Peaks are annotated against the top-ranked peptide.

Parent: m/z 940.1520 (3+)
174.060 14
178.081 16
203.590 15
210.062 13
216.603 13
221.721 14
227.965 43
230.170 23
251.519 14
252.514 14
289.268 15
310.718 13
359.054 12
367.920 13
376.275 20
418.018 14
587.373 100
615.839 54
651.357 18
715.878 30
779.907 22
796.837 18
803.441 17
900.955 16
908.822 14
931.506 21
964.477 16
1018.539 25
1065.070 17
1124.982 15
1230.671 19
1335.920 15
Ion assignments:
376.275 y1 +K(tmt)
587.373 y3 +PN
803.441 y5 +TD
931.506 y7 +GA
1018.539 y8 +S
1230.671 b6
615.839 b6²⁺
651.357 b7²⁺ +A
715.878 b8²⁺ +E
779.907 b9²⁺ +Q
900.955 b11²⁺ +NQ
964.477 b13-NH3²⁺
230.170 whole tag
Interpretation: (tmt)-QK(tmt)EQEEAEQNQSGATDPNK(tmt)
Probability correct: 0.99
Lower-ranked matches: none
Modified residues: a TMT 6/10/11-plex tag on the N-terminus, a TMT 6/10/11-plex tag on K2 and a TMT 6/10/11-plex tag on K19
Mass error: -0.3 ppm
Share of listed intensity explained: 56%
Protein: E3 SUMO-protein ligase RanBP2 (Nup358, A0A0B4K7J2)
Residues: 1275-1293
Species: Drosophila melanogaster
Measured neutral mass: 2817.434 Da

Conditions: organism=Drosophila melanogaster. Sample details: material: embryos; time: 18-24 h after egg laying; extract: anti-HA immunoprecipitation; mixed conditions: BRWD3-HA IP and Oregon-R control IP, 3 replicates each. Enzyme: trypsin. The mass spectrometer used was Orbitrap Fusion, with HCD as the fragmentation method.